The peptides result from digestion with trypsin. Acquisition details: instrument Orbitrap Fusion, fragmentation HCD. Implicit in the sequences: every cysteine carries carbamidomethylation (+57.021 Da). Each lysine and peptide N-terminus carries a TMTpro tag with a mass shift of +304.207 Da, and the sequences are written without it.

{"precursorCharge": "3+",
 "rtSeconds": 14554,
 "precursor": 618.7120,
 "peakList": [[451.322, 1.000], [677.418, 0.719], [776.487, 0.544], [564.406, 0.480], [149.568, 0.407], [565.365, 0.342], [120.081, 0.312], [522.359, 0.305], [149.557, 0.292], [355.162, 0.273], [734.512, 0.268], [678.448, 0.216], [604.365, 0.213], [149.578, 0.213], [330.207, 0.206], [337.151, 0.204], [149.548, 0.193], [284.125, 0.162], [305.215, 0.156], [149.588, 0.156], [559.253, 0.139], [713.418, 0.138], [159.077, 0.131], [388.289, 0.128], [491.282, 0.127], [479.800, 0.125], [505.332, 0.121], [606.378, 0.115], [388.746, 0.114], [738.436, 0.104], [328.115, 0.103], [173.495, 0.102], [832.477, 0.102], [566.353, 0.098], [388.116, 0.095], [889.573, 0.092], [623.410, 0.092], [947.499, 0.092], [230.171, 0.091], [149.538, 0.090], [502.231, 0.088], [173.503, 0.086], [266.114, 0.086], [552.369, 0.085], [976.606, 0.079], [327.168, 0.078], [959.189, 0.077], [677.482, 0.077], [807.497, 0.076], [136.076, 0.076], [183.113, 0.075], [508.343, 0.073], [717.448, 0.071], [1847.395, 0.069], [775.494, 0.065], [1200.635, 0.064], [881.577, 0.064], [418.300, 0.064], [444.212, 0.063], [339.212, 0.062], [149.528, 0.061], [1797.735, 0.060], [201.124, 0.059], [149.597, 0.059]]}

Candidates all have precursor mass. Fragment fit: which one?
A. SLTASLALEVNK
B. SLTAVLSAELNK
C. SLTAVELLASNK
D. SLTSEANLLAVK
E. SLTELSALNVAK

Answer B: SLTAVLSAELNK. b and y ions that find a matching peak: 5 for A, 10 for B, 6 for C, 4 for D and 4 for E.

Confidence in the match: secure
Peak annotations:
451.322 → y1+
565.365 → y2+
678.448 → y3+
807.497 → y4+
505.332 → b2+
606.378 → b3+
677.418 → b4+
776.487 → b5+
889.573 → b6+
976.606 → b7+
305.215 → intact tag